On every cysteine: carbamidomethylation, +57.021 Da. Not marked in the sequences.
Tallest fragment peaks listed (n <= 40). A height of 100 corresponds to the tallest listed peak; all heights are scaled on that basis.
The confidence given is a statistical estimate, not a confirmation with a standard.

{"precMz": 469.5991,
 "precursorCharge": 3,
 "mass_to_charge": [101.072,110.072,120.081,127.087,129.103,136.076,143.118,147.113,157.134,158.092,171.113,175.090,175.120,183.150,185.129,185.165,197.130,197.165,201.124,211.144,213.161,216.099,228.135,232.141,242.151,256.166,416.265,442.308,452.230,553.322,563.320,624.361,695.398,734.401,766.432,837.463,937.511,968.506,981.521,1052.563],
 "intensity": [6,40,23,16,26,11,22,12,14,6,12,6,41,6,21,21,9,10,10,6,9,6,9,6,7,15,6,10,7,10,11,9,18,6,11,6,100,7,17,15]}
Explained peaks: y1 at 175.120, y2 at 232.141, y4 at 416.265, y5 at 553.322, y6 at 624.361, y7 at 695.398, y8 at 766.432, y9 at 837.463, y11 at 981.521, y12 at 1052.563, b2 at 185.129, b3 at 256.166, y1-NH3 at 158.092, a2 at 157.134, internal AGS at 216.099, internal VAG at 228.135, internal AAV at 242.151, immonium H at 110.072
Best match: IAAVAGSAAAAHALGR 99%
Modified residues: none
Chemical formula: C60H103N21O18
Calculated mass: 1405.7790 Da
Species: Streptomyces rimosus

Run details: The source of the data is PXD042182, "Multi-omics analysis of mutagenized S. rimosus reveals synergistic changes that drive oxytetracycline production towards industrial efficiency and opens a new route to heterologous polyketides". Sample source (organism): Streptomyces rimosus subsp. rimosus. Recorded for this sample: material: cells. The digestion used trypsin. Measured on Q Exactive HF. Charge deconvolution was applied to those fragments whose charge was readable.